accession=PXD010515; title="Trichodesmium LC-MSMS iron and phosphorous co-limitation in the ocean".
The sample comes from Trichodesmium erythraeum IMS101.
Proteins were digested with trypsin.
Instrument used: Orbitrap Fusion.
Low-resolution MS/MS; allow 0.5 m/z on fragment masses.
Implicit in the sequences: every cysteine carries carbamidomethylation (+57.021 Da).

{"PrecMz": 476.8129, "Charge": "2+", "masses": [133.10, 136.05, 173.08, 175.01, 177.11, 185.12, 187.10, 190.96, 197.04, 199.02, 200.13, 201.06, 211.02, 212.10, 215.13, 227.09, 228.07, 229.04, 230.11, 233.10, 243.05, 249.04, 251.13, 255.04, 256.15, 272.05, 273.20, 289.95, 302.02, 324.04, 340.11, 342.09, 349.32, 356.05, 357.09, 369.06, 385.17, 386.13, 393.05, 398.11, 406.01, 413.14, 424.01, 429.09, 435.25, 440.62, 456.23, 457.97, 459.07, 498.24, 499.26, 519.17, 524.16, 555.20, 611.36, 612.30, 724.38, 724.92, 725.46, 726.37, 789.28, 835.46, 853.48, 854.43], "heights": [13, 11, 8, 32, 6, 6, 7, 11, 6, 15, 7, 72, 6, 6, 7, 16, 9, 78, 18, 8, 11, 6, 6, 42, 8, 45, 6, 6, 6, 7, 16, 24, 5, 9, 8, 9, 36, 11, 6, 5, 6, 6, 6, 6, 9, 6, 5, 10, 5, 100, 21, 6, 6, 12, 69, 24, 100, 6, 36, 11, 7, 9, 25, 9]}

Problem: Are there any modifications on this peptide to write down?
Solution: No, none.

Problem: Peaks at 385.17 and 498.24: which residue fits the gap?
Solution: A difference of 113.07 is observed; it matches leucine or isoleucine (L/I), residue mass 113.08.

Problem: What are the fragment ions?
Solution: 175.01: y1 | 201.06: a2 | 211.02: b2-H2O | 229.04: b2 | 255.04: y2-NH3 | 272.05: y2 | 324.04: b3-H2O | 342.09: b3 | 385.17: y3 | 386.13: y3 M+1 | 498.24: y4 | 499.26: y4 M+1 | 611.36: y5 | 612.30: y5 M+1 | 724.38: y6 | 835.46: y7-H2O | 853.48: y7 | 854.43: y7 M+1

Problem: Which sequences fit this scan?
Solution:
- VELLIIPR - 0.99

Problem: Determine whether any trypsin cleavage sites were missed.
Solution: No site was missed.

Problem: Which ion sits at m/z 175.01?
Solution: m/z 175.01 is due to y1, that is, the last residue (R), charge 1+.

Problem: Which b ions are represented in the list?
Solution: b2 and b3.

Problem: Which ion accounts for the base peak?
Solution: The peak at m/z 498.24 is y4: the last 4 residues (IIPR), charge 1+.